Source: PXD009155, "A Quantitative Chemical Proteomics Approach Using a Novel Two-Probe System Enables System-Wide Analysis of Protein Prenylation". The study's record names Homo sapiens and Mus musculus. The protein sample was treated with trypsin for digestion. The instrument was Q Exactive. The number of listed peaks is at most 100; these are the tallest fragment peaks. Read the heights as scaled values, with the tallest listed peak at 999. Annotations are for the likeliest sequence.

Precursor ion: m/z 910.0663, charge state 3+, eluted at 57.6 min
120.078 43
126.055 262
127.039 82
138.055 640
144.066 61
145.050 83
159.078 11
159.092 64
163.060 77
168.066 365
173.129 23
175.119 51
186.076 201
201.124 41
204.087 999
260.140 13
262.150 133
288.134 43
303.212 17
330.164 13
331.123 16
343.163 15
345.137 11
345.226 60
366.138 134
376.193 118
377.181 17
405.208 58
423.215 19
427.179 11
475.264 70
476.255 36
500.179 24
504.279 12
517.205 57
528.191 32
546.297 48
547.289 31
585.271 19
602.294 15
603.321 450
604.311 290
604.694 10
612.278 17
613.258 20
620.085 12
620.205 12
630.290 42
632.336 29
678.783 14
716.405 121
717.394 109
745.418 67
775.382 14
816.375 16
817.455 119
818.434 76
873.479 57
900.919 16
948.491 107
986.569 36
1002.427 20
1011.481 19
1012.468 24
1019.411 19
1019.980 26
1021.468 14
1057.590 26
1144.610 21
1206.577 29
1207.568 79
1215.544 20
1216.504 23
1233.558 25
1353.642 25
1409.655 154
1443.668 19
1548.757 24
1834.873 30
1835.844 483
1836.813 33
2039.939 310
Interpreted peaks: y1 (175.12); y2 (262.15); y3 (376.19); y4 (475.26); y5 (546.30); y6 (603.32); y7 (716.41); y8 (817.46); y9 (948.49); y12 (1206.58); y15 (1548.76); b2 (288.13); b4 (517.21); b5 (630.29); b9 (1019.41); b11 (1233.56); b4-NH3 (500.18); b5-H2O (612.28); b5-NH3 (613.26); b11-H2O (1215.54); b14-NH3 (1443.67); a2 (260.14); a5 (602.29); HexNAc fragment (138.06); HexNAc fragment (144.07); HexNAc-2H2O (168.07); HexNAc-H2O (186.08); HexNAc (204.09); HexHexNAc (366.14); Hex2HexNAc (528.19); Y1²⁺ (1019.98); Y0 (1835.84); int. TND (331.12); int. NDL (343.16); immonium W (159.09)
Candidate: WTNDLGSN[+892.3172]MTIGAVNSR (good)
Formula: C110H178N26O52S
Error: -1.2 ppm
Explained intensity: 65%
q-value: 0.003
Species: Gallus gallus